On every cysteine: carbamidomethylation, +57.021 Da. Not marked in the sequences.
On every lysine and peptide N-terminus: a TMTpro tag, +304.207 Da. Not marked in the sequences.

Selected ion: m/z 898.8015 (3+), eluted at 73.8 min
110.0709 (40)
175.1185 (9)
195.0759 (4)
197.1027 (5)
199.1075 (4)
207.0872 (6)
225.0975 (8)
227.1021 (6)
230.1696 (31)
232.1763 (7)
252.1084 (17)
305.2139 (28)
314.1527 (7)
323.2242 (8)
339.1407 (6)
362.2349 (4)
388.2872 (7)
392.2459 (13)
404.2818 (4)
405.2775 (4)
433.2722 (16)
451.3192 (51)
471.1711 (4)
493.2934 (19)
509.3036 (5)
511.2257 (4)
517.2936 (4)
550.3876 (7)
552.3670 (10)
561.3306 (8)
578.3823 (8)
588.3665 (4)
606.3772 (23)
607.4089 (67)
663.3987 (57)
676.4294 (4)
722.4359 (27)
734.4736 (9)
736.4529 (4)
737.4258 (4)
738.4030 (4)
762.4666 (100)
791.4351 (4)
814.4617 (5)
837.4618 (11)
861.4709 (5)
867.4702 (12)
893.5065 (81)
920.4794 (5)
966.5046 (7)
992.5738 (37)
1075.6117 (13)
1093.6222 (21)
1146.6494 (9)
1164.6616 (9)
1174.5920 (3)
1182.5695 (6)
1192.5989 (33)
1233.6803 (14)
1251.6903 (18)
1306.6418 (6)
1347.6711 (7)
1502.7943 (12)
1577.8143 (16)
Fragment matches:
imm. H 110.0709
SH-CO internal 197.1027
PE-CO internal 199.1075
SH-H2O internal 207.0872
SH internal 225.0975
PE internal 227.1021
HN internal 252.1084
intact tag 305.2139
SHN internal 339.1407
b1 392.2459
y1 451.3192
PEED internal 471.1711
b2 493.2934
y2 550.3876
a3 578.3823
b3-H2O 588.3665
b3 606.3772
y3 607.4089
b4 663.3987
y4 722.4359
a5 734.4736
b5 762.4666
y5 837.4618
b6 893.5065
y6 966.5046
b7 992.5738
b8-H2O 1075.6117
b8 1093.6222
b9-H2O 1146.6494
b9 1164.6616
y8-H2O 1174.5920
y8 1192.5989
b10-H2O 1233.6803
b10 1251.6903
y9 1306.6418
b12 1502.7943
Best candidate: STIGVMVTASHNPEEDN[Deamidated]GVK - 99%
Modifications: deamidation on N17 | Elemental formula: C102[13C]14H190N26[15N]4O40S | Monoisotopic mass: 2693.3827 Da | Cleavages seen: 18 of 19 | Protein: Phosphoacetylglucosamine mutase (Pgm3, Q9CYR6)

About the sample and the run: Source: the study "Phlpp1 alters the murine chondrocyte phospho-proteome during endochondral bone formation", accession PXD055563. organism=Mus musculus. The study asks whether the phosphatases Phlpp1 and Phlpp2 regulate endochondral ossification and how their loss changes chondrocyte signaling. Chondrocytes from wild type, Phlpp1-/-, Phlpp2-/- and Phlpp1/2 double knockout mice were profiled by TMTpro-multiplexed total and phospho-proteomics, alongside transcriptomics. Recorded for this sample: material: chondrocytes; extract: total protein (unenriched); fraction: 01. Digestion protease: trypsin. The measurements were made on Orbitrap Fusion Lumos.